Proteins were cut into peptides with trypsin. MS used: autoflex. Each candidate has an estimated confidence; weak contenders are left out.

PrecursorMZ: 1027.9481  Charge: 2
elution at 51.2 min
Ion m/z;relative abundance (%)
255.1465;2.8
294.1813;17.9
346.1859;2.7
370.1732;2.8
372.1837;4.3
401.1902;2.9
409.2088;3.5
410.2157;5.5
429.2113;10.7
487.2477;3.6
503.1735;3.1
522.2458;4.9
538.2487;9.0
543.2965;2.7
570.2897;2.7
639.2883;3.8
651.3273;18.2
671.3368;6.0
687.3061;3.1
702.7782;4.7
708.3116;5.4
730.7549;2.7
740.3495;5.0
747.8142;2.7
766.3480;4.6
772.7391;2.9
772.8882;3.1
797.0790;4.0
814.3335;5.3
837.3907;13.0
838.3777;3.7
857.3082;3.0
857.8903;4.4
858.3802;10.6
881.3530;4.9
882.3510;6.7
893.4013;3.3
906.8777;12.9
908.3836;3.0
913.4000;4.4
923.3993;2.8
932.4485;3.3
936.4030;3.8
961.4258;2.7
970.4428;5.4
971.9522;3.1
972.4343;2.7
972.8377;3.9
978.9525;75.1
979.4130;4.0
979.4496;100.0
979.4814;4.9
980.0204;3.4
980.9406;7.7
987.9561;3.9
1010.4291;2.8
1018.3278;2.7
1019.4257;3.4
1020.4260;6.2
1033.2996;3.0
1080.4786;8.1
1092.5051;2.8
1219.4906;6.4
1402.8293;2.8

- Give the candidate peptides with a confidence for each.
  1. IEWLES[Phospho]HQDADIEDFK: very strong

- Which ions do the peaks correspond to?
  294.1813,y2
409.2088,y3
429.2113,b3
538.2487,y4
651.3273,y5
671.3368,b5
702.7782,b11++
708.3116,y12-H3PO4++
740.3495,b6-H3PO4
766.3480,y6
837.3907,y7
857.8903,y14-H3PO4++
881.3530,b14++
906.8777,y14++
978.9525,p-H3PO4++
979.4496,p-H3PO4++ isotope
1019.4257,p-NH3++
1080.4786,y9

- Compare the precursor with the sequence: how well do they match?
  Calculated m/z: 1027.9408; error: +7.1 ppm.

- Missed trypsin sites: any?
  Zero missed sites.

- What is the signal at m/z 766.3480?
  The ion y6 accounts for m/z 766.3480: the last 6 residues (DIEDFK), charge 1+.

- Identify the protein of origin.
  Endoplasmic reticulum chaperone BiP (HSPA5, P11021), residues 602 to 617.